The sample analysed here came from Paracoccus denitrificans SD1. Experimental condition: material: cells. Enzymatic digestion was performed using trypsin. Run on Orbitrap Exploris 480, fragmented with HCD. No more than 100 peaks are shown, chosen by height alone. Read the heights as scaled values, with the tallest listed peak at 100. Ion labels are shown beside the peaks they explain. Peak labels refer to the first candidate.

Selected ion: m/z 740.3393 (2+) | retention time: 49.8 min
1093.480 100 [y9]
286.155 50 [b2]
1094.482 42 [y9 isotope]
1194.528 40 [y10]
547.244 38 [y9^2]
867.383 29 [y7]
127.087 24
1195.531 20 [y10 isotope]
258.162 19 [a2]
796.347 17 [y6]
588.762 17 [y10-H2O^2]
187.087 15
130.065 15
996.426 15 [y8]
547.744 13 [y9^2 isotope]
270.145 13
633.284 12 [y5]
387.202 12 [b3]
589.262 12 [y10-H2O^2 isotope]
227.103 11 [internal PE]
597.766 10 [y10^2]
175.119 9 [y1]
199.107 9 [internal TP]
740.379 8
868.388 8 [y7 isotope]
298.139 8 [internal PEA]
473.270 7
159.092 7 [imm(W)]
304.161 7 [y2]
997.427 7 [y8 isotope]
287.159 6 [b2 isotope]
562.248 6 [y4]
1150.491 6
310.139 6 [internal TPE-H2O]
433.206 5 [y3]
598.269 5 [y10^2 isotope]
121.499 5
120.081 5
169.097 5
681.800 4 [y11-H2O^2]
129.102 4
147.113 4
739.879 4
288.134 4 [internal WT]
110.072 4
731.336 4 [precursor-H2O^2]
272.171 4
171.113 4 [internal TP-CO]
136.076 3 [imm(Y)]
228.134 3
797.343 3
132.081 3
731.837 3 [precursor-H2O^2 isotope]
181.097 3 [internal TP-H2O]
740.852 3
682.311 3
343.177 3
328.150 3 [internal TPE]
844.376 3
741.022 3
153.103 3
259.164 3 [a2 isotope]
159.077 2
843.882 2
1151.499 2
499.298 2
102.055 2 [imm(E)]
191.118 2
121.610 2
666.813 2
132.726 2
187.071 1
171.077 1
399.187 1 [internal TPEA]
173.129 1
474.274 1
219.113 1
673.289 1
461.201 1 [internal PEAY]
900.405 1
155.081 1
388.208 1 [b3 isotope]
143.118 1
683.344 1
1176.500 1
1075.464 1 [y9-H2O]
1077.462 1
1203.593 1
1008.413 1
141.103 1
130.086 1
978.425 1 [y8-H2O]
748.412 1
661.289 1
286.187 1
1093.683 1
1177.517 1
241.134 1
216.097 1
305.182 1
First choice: VWTPEAYAEEER
Posterior probability: 99%
Bond coverage: 10 of 11 | From protein: Transcriptional regulator MraZ (mraZ, A1AZK0) | Protein positions: 130-141 | Species: Paracoccus denitrificans | Neutral mass: 1478.664 Da